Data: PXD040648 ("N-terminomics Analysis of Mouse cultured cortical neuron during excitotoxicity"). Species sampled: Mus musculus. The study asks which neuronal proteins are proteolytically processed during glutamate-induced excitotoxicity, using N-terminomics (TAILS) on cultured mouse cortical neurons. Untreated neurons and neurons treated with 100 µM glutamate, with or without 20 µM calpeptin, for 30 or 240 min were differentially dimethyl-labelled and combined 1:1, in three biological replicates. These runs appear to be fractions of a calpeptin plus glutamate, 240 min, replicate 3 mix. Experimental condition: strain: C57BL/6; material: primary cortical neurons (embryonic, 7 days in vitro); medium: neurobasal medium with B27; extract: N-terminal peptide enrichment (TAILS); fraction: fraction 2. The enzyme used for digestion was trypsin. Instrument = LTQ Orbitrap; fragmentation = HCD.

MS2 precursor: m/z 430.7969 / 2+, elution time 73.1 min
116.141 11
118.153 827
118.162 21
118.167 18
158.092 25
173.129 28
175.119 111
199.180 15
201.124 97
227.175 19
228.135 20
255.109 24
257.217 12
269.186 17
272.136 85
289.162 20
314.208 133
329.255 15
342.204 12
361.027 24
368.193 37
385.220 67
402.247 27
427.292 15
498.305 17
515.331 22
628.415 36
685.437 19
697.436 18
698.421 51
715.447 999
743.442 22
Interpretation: (me2+4)-LSLILNR
Reliability: 0.90
Competing matches: -
Modified residues: a deuterated dimethyl label on the N-terminus | Monoisotopic mass: 859.5793 Da | Mass error: -0.1 ppm | Share of listed intensity explained: 92% | Observed mass: 859.579 Da
What each peak is:
  118.153 a1
  158.092 y1-NH3
  173.129 SL-CO internal
  175.119 y1
  199.180 LI-CO internal
  201.124 SL internal
  227.175 LI internal
  228.135 LN internal
  272.136 y2-NH3
  289.162 y2
  314.208 SLI internal
  385.220 y3-NH3
  402.247 y3
  427.292 SLIL internal
  498.305 y4-NH3
  515.331 y4
  628.415 y5
  697.436 y6-H2O
  698.421 y6-NH3
  715.447 y6